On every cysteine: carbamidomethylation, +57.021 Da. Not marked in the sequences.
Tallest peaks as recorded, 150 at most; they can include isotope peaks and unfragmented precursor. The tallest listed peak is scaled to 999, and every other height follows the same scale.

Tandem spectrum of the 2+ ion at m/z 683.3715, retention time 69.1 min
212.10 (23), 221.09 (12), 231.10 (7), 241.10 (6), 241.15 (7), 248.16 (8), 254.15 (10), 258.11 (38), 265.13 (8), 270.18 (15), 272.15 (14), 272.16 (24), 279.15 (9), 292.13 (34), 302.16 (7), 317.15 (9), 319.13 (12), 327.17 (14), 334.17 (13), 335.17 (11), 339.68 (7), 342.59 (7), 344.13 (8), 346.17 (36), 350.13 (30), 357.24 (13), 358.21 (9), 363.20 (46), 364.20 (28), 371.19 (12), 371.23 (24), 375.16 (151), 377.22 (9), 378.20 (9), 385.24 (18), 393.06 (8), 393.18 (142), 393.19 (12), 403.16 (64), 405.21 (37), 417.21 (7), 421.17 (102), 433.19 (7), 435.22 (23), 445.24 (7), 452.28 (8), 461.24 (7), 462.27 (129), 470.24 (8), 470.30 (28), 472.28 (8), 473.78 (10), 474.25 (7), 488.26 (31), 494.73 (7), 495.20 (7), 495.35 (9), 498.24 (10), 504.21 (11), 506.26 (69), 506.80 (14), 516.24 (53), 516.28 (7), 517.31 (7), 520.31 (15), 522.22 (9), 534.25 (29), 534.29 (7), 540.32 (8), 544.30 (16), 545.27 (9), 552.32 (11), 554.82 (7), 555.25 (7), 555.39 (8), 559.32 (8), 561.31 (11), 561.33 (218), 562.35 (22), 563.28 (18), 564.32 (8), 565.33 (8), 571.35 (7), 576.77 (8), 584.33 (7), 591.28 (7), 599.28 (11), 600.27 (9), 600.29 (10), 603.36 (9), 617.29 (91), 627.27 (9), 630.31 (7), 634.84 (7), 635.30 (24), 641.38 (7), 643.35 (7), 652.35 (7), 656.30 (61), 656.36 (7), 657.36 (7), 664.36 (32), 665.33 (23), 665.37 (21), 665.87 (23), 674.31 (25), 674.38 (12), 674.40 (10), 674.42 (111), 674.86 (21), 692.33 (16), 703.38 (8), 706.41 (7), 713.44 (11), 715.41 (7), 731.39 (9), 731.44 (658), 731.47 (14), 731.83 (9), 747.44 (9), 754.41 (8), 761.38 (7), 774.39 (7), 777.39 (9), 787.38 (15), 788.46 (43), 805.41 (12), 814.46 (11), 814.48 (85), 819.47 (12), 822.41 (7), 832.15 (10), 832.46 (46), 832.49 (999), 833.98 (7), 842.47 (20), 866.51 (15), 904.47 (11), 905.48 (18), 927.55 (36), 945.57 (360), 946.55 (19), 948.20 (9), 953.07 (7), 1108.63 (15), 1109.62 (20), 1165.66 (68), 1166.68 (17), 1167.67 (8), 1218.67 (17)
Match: EAGYLTGIVVTSR
Probability correct: 99%
Elemental formula: C60H100N16O20; Precursor mass error: -1.1 ppm; Matched intensity: 72%; Bond coverage: 9 of 12; From protein: Alkaline phosphatase (SPBC14F5.13c, O60109); Neutral mass: 1364.728 Da
Annotated peaks: [(221.09, "int GY"), (258.11, "b3"), (270.18, "int GIV"), (272.16, "int LTG"), (292.13, "int AGY"), (346.17, "y3-17"), (363.20, "y3"), (371.23, "int TGIV"), (378.20, "int YLT"), (385.24, "int LTGI"), (393.18, "a4"), (403.16, "b4-18"), (405.21, "int AGYL"), (421.17, "b4"), (435.22, "int GYLT"), (445.24, "y4-17"), (462.27, "y4"), (506.26, "a5"), (516.24, "b5-18"), (534.25, "b5"), (544.30, "y5-17"), (554.82, "y10^2+"), (561.33, "y5"), (617.29, "b6-18"), (635.30, "b6"), (674.31, "b7-18"), (674.42, "y6"), (674.86, "precursor-17^2+"), (692.33, "b7"), (713.44, "y7-18"), (731.44, "y7"), (805.41, "b8"), (814.48, "y8-18"), (832.49, "y8"), (904.47, "b9"), (927.55, "y9-18"), (945.57, "y9"), (1108.63, "y10"), (1109.62, "y10 isotope"), (1165.66, "y11"), (1218.67, "y12-18")]

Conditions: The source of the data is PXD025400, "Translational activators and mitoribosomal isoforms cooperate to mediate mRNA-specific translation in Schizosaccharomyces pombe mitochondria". Source organism: Schizosaccharomyces pombe 927. Sample conditions: material: mitochondria; extract: anti-cMyc immunoprecipitate. Peptides were produced with trypsin as the protease. Note that the instrument was timsTOF Pro.